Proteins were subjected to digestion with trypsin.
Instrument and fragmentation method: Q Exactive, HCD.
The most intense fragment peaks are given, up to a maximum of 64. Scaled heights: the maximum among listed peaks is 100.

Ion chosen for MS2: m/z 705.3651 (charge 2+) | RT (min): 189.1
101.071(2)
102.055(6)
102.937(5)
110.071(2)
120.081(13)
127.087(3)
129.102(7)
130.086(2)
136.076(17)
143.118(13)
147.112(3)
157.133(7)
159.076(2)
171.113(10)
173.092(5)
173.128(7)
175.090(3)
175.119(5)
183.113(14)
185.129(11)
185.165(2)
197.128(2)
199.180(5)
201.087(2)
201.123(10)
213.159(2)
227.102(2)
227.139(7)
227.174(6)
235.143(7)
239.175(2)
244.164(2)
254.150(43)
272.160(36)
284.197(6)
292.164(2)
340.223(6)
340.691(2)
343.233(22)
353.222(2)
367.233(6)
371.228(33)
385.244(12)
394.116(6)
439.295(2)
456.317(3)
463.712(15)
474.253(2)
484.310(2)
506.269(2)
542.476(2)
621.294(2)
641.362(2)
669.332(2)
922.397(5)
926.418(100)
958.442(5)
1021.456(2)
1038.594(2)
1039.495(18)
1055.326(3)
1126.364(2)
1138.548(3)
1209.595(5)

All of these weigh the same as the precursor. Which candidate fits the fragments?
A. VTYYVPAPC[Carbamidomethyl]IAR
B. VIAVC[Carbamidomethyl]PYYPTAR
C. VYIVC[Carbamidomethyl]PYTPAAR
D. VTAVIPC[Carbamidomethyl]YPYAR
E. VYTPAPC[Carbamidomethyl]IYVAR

VTAVIPC[Carbamidomethyl]YPYAR, option D. Counting the matched b and y ions gives 3 for A, 3 for B, 1 for C, 11 for D and 1 for E.

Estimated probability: 0.99
Ion assignments: 926.42 [y7]; 254.15 [b3-18]; 272.16 [b3]; 371.23 [b4]; 343.23 [a4]; 1039.50 [y8]; 136.08 [imm(Y)]; 463.71 [y7^2+]; 183.11 [b2-18]; 143.12 [int AV-28]; 385.24 [int TAVI]; 171.11 [int AV]; 201.12 [b2]; 173.13 [a2]; 284.20 [int AVI]; 175.12 [y1]; 173.09 [int TA]; 1209.60 [y10]; 456.32 [a5]; 244.16 [a3]; 185.17 [int VI-28]; 669.33 [y5]; 353.22 [b4-18]; 213.16 [int VI]; 484.31 [b5]; 506.27 [y4]